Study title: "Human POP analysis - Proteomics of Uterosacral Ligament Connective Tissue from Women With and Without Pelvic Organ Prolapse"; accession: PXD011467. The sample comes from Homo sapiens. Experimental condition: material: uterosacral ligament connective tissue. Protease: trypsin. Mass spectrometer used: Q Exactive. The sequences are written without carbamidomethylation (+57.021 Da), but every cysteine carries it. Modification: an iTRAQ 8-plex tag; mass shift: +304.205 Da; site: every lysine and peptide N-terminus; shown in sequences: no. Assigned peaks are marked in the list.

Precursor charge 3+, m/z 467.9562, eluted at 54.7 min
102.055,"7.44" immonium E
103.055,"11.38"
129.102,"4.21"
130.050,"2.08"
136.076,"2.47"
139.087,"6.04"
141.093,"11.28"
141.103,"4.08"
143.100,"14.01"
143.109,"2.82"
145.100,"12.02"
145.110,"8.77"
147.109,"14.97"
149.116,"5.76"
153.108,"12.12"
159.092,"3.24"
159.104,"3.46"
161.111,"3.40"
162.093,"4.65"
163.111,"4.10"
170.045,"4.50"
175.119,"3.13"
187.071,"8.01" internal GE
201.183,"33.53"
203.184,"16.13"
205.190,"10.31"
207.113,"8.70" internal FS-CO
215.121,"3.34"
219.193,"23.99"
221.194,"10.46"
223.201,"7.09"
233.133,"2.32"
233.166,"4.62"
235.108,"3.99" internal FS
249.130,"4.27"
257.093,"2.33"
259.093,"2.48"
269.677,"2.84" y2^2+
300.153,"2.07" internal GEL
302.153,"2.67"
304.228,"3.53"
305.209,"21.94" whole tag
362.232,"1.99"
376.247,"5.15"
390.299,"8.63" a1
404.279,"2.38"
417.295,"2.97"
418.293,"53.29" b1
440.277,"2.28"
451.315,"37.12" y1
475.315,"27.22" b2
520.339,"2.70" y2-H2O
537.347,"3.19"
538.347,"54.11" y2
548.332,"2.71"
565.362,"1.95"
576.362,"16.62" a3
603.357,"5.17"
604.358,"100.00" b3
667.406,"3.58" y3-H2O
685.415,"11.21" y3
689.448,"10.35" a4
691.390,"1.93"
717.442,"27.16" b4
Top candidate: IGELFSK
Posterior probability: 99%
Other candidates: none
Modifications: only the fixed ones; Elemental formula: C51[13C]14H108N14[15N]2O17; Calculated mass: 1400.8489 Da; Error: -1.5 ppm; Matched intensity: 58%; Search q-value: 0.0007; Observed mass: 1400.847 Da; Residues the ladder does not order: none